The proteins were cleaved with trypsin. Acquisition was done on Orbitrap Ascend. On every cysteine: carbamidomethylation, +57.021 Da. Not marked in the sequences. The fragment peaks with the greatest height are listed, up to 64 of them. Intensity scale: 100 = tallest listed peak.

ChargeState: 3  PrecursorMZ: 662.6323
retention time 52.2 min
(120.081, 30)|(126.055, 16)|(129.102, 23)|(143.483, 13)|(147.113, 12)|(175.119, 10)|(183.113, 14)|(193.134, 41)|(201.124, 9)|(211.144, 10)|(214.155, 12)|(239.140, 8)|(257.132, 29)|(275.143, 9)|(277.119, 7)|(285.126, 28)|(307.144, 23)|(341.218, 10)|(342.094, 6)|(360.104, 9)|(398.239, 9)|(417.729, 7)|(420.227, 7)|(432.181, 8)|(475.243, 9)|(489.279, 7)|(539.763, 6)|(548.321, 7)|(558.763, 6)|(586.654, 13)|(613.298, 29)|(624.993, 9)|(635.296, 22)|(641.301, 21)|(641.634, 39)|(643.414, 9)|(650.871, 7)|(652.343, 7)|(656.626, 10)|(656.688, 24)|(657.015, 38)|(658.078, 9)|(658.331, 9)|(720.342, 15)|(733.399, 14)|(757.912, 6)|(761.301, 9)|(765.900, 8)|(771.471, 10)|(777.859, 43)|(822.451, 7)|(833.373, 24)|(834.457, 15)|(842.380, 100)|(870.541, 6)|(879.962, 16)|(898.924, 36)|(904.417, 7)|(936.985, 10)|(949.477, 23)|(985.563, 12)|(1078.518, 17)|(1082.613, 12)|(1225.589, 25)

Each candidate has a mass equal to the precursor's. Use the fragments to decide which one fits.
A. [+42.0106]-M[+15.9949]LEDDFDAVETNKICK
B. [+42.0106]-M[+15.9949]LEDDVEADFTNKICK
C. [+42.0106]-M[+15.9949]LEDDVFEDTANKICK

C, namely [+42.0106]-M[+15.9949]LEDDVFEDTANKICK. The matched b and y ions number 9 for A, 12 for B and 19 for C.

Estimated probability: 90%
Ion assignments: 147.11 is y(1) +K, 307.14 is y(2) +C, 420.23 is y(3) +I, 548.32 is y(4) +K, 733.40 is y(6) +AN, 834.46 is y(7) +T, 417.73 is y(7)^2, 949.48 is y(8) +D, 475.24 is y(8)^2, 1078.52 is y(9) +E, 539.76 is y(9)^2, 1225.59 is y(10) +F, 613.30 is y(10)^2, 720.34 is y(12)^2 +DV, 777.86 is y(13)^2 +D, 842.38 is y(14)^2 +E, 898.92 is y(15)^2 +L, 432.18 is b(3) +[+42.0106]-M[+15.9949]LE, 761.30 is b(6) +DDV, 129.10 is y(1)-H2O, 833.37 is y(14)-H2O^2, 239.14 is b(2)-CH4SO, 285.13 is b(2)-H2O, 275.14 is a(2), 641.30 is precursor-CH4SO^3, 656.63 is precursor-H2O^3, 277.12 is int FE, 342.09 is int EDD-H2O, 360.10 is int EDD, 120.08 is imm(F), 641.63 is precursor-CH4SO^3 isotope